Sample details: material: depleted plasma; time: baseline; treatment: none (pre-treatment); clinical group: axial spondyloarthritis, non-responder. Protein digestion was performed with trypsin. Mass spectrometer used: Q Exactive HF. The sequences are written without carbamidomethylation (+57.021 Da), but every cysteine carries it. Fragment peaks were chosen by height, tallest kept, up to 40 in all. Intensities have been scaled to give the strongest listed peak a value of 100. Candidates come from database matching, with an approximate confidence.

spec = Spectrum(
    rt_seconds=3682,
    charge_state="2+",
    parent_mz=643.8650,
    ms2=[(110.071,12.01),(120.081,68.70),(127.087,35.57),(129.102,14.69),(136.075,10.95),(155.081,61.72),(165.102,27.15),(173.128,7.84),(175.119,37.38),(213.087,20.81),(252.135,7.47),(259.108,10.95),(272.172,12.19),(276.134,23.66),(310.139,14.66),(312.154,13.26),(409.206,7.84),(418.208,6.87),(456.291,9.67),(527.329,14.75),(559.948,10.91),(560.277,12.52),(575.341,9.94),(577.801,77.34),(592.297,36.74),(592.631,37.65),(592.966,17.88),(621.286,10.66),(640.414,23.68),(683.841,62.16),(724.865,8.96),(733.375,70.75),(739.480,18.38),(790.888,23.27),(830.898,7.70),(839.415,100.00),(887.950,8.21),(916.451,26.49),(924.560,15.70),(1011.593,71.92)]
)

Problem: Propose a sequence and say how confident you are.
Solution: FQSGQVLAALPR [almost certain]

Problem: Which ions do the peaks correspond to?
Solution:
120.081 immonium F
175.119 y_1
259.108 b_2-NH3
272.172 y_2
276.134 b_2
456.291 y_4
527.329 y_5
640.414 y_6
739.480 y_7
924.560 y_9
1011.593 y_10

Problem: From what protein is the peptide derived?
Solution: Carboxypeptidase B2 (CPB2, Q96IY4), residues 23 to 34.

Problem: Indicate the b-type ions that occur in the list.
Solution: b2.